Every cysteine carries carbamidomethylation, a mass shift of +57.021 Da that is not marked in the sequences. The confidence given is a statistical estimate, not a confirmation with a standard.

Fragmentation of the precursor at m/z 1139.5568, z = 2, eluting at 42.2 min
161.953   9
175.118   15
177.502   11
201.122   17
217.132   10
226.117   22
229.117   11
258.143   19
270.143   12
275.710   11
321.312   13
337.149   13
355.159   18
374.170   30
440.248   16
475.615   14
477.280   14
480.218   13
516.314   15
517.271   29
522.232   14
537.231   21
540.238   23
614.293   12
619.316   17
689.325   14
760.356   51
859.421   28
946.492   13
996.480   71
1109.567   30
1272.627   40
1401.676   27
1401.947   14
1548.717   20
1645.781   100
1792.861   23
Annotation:
175.118: y1
201.122: a2
229.117: b2
258.143: int. SGL
355.159: b4-18
374.170: int. PFE
517.271: y4
537.231: int. PFEY
614.293: y5-18
689.325: y6
760.356: y7
859.421: y8
996.480: y9
1109.567: y10
1272.627: y11
1401.676: y12
1645.781: y14
1792.861: y15
Interpretation: EVSGLFPFEYIHVAGDEVNR, probability 99%
PTMs: none
Calculated mass: 2277.1066 Da
Share of listed intensity explained: 67%
Bond coverage: 12 of 19
Protein match: beta-N-acetylhexosaminidase (Fjoh_4808, A5FAG5)
Residues: 308-327
Taxon: Flavobacterium johnsoniae
Observed mass: 2277.099 Da

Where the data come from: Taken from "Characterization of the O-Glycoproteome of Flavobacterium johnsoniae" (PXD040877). The sample analysed here came from Flavobacterium johnsoniae UW101. Sample details: strain: UW101; material: soluble fraction; extract: SDS-PAGE gel bands, trypsin digest. Digest: trypsin. The experiment used Orbitrap Fusion Lumos as its mass spectrometer.